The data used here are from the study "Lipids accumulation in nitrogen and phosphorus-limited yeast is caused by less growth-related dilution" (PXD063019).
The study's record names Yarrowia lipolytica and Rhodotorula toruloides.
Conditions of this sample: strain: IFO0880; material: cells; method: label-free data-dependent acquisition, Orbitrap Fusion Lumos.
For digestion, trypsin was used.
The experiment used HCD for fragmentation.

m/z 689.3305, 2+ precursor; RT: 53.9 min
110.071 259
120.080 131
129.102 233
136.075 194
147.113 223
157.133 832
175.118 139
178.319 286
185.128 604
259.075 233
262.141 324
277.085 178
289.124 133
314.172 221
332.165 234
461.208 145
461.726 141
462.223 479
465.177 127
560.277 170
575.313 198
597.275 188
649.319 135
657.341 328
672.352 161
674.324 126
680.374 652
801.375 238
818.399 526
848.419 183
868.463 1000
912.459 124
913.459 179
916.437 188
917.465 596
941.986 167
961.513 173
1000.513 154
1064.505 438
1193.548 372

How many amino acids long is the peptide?
12 amino acid residues.

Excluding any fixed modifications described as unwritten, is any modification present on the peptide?
Yes, record oxidation on M4.

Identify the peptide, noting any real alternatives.
ALEM(ox)VQDIAEDK, probability 99%

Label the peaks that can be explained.
y1-H2O at 129.102; y1 at 147.113; a2 at 157.133; b2 at 185.128; int EM(ox)-H2O at 259.075; y2 at 262.141; int EM(ox) at 277.085; b3 at 314.172; b4 at 461.208; y4 at 462.223; b5 at 560.277; y5 at 575.313; y10++ at 597.275; p-CH4SO++ at 657.341; y7-NH3 at 801.375; y7 at 818.399; b8 at 916.437; y8 at 917.465; y9 at 1064.505; y10 at 1193.548

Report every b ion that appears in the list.
b2, b3, b4, b5 and b8.